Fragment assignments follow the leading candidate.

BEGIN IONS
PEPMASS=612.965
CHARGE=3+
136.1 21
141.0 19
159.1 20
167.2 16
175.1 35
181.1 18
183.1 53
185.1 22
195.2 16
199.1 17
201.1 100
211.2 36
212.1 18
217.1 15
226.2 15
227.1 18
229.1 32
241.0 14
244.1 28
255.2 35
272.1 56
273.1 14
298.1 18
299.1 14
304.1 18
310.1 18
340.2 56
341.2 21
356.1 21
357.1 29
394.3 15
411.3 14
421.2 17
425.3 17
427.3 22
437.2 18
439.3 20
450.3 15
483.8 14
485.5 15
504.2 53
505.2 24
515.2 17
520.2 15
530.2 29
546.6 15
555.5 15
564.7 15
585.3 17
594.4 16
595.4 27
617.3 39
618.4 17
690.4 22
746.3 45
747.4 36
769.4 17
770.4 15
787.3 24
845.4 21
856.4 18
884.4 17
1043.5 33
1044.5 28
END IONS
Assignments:
mz,ion
175.1,y1
272.1,y2
229.1,b2
357.1,b3
504.2,y4-H3PO4
617.3,y5-H3PO4
746.3,y6-H3PO4
845.4,y7-H3PO4
1043.5,y9-H3PO4
211.2,b2-H2O
340.2,b3-NH3
437.2,b4-NH3
201.1,a2
136.1,imm Y
505.2,y4-H3PO4 isotope
Top hit: DLQPLEPTVELYS(+79.97)PR
Est. probability: 0.99
Mods: phosphorylation on S13 | Formula: C79H126N19O29P | Share of listed intensity explained: 38% | Bond coverage: 4 of 14 | Source protein: Tau-tubulin kinase 2 (Ttbk2, Q3UVR3) | Residues: 694-708 | Species: Mus musculus | Precursor neutral mass: 1835.873 Da | Order not fixed by the main ion series: D1-L2, P4-S13

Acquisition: This one is from Mus musculus. These spectra were measured on Orbitrap Fusion Lumos. MS2 resolution: low (0.5 m/z tolerance).